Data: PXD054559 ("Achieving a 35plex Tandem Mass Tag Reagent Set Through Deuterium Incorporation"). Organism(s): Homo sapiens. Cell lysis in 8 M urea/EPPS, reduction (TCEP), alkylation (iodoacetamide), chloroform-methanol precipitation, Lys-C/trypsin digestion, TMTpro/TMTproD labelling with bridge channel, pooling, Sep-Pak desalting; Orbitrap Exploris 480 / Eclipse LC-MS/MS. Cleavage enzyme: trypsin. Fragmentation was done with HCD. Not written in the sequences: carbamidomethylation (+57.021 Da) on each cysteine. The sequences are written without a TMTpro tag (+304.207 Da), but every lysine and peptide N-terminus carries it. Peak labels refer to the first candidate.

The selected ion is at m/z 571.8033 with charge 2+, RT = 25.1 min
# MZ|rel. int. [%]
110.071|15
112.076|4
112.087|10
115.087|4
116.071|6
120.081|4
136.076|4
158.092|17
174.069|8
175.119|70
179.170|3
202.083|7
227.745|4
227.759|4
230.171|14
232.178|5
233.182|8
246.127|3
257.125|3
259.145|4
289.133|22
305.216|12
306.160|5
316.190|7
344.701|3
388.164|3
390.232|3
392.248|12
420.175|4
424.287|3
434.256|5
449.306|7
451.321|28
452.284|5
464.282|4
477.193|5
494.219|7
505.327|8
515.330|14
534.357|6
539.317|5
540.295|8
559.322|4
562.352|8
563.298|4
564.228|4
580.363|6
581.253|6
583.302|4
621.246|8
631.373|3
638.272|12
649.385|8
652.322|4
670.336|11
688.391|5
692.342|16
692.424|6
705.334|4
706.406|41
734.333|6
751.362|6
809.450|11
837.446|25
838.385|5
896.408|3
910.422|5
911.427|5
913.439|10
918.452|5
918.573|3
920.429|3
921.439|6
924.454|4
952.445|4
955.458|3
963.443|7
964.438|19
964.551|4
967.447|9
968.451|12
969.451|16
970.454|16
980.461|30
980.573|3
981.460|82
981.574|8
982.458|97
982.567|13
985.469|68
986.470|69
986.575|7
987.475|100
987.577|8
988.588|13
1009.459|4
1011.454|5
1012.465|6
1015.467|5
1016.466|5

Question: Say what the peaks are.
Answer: 175.119 = y1; 306.160 = y2; 494.219 = y4; 581.253 = y5; 638.272 = y6; 751.362 = y7; 392.248 = b1; 505.327 = b2; 562.352 = b3; 649.385 = b4; 706.406 = b5; 837.446 = b6; 158.092 = y1-NH3; 289.133 = y2-NH3; 420.175 = y3-NH3; 477.193 = y4-NH3; 564.228 = y5-NH3; 621.246 = y6-NH3; 734.333 = y7-NH3; 631.373 = b4-H2O; 688.391 = b5-H2O; 534.357 = a3; 809.450 = a6; 202.083 = int. GSG; 112.087 = R-NH3 immonium; 305.216 = cleaved tag

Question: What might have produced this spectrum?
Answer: SLGSGMMR
Certainty: confident